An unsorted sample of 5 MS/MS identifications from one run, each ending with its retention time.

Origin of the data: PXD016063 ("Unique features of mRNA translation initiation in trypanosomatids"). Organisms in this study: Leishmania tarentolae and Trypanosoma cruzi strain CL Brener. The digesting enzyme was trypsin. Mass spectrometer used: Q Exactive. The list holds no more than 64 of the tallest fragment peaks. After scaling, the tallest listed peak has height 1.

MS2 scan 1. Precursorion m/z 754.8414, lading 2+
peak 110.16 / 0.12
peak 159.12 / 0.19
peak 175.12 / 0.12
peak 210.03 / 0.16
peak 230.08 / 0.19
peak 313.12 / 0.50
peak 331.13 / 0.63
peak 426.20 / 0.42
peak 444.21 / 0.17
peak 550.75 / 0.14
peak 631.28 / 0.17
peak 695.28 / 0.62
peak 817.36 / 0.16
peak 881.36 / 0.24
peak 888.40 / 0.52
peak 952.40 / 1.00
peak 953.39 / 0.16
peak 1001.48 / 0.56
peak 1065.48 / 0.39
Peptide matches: {"DNTLIAWGSNM[Oxidation]DR": 0.99}
What each peak is:
m/z 952.40: y8
m/z 331.13: b3
m/z 695.28: y6
m/z 1001.48: y9-CH4SO
m/z 888.40: y8-CH4SO
m/z 313.12: b3-H2O
m/z 426.20: b4-H2O
m/z 1065.48: y9
m/z 881.36: y7
m/z 230.08: b2
m/z 444.21: b4
m/z 631.28: y6-CH4SO
m/z 175.12: y1
RT (min): 101.2

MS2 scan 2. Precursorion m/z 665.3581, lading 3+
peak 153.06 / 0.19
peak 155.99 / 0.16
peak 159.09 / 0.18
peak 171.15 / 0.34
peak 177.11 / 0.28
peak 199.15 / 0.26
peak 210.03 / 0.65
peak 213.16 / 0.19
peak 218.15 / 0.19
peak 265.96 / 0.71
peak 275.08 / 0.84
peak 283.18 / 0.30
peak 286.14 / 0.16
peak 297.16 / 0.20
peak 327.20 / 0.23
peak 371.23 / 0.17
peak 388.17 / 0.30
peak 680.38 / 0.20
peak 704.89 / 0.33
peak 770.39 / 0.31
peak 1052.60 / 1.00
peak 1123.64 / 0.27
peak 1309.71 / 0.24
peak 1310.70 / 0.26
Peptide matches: {"NC[Carbamidomethyl]IVVVDAAPFKLWYAK": 0.99}
What each peak is:
m/z 1052.60: y8
m/z 275.08: b2
m/z 171.15: int VV-CO
m/z 704.89: y12^2
m/z 388.17: b3
m/z 1123.64: y9
m/z 199.15: int VV
m/z 1309.71: y11
m/z 680.38: y5
m/z 218.15: y2
m/z 213.16: int IV
m/z 159.09: immonium W
m/z 286.14: int VDA
RT (min): 135.4

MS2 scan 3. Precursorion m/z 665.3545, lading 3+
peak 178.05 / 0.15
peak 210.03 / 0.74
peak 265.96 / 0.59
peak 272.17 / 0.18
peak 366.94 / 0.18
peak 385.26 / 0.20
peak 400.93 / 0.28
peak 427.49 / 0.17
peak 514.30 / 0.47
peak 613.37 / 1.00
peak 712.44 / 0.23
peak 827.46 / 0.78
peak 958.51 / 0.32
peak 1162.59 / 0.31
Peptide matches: {"KDTKYPVGFMDVVEIPR": 0.99}
What each peak is:
m/z 613.37: y5
m/z 827.46: y7
m/z 514.30: y4
m/z 958.51: y8
m/z 1162.59: y10
m/z 712.44: y6
m/z 385.26: y3
m/z 272.17: y2
RT (min): 133.4

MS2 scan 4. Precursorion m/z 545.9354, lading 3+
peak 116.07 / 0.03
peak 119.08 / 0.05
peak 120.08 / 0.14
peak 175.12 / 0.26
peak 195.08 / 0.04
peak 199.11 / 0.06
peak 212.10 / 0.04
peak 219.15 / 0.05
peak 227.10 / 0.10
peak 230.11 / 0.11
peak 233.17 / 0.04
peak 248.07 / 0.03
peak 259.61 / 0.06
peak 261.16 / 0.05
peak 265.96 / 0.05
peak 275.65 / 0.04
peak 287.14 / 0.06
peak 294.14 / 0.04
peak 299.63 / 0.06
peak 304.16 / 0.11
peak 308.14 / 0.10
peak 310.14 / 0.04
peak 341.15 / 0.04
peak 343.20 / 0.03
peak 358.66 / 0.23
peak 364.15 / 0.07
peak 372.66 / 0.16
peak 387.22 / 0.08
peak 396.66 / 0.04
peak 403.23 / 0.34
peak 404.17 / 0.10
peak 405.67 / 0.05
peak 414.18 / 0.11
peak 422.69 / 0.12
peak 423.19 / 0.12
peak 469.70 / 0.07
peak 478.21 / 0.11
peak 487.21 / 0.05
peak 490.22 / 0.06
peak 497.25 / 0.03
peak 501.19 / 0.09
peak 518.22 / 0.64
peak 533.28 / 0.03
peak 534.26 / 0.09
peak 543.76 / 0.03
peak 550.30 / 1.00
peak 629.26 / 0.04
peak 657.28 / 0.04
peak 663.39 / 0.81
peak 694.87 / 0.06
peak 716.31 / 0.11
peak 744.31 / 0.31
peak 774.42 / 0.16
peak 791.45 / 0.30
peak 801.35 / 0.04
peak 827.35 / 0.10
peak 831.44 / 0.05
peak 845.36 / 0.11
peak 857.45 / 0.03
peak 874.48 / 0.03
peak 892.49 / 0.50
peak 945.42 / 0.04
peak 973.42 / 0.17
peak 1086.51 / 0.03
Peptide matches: {"SC[Carbamidomethyl]RNPETQLFVER": 0.99}
What each peak is:
m/z 550.30: y4
m/z 663.39: y5
m/z 518.22: b4
m/z 892.49: y7
m/z 403.23: y3
m/z 744.31: b6
m/z 791.45: y6
m/z 175.12: y1
m/z 973.42: b8
m/z 372.66: b6^2
m/z 774.42: y6-NH3
m/z 120.08: immonium F
m/z 423.19: b7^2
m/z 230.11: int TQ
m/z 304.16: y2
m/z 414.18: b7-H2O^2
m/z 845.36: b7
m/z 478.21: b8-H2O^2
m/z 716.31: a6
m/z 404.17: b3
m/z 227.10: int PE
m/z 308.14: b5^2
m/z 827.35: b7-H2O
m/z 501.19: b4-NH3
m/z 387.22: y6-H2O^2
m/z 364.15: b6-NH3^2
m/z 199.11: int PE-CO
m/z 259.61: b4^2
m/z 490.22: a4
m/z 287.14: y2-NH3
m/z 299.63: b5-NH3^2
m/z 694.87: y11^2
m/z 487.21: b8^2
m/z 261.16: int LF
m/z 945.42: a8
m/z 212.10: int NP
m/z 275.65: y4^2
m/z 233.17: int LF-CO
m/z 341.15: int NPE
m/z 497.25: int RNPE
m/z 874.48: y7-H2O
m/z 248.07: b2
m/z 543.76: b9^2
m/z 343.20: int TQL
m/z 533.28: y4-NH3
m/z 1086.51: b9
RT (min): 73.7

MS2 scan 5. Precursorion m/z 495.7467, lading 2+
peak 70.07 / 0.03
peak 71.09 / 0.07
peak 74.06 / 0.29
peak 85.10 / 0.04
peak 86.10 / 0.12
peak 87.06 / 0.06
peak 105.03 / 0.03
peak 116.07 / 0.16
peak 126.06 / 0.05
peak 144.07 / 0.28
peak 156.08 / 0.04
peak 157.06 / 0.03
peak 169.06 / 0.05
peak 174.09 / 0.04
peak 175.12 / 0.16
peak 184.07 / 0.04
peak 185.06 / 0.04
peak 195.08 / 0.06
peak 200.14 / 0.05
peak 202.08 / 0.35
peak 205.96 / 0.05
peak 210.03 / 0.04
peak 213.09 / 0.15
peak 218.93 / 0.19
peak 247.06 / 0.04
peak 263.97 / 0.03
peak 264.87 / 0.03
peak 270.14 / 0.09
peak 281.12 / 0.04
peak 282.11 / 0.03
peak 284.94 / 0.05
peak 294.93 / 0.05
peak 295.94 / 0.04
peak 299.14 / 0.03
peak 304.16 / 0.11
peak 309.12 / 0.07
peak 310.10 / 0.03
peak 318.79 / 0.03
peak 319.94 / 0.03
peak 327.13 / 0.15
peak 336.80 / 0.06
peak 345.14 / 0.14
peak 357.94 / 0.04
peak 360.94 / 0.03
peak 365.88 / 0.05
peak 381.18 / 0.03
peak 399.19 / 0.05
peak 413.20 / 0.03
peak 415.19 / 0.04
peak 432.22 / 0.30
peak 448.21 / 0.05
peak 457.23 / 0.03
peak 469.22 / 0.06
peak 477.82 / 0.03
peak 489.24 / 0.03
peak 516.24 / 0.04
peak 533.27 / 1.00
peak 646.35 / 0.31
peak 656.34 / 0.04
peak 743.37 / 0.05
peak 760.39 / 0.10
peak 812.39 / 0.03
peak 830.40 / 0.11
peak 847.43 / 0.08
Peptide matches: {"[Acetyl]-TSNITQER": 0.99}
What each peak is:
m/z 533.27: y4
m/z 202.08: int SN
m/z 646.35: y5
m/z 432.22: y3
m/z 74.06: immonium T
m/z 144.07: b1
m/z 116.07: a1
m/z 175.12: y1
m/z 213.09: b2-H2O
m/z 327.13: b3-H2O
m/z 345.14: b3
m/z 86.10: immonium L/I
m/z 304.16: y2
m/z 830.40: y7-NH3
m/z 760.39: y6
m/z 847.43: y7
m/z 87.06: immonium N
m/z 743.37: y6-NH3
m/z 174.09: int SN-CO
m/z 516.24: y4-NH3
m/z 184.07: int SN-H2O
m/z 415.19: y3-NH3
RT (min): 52.5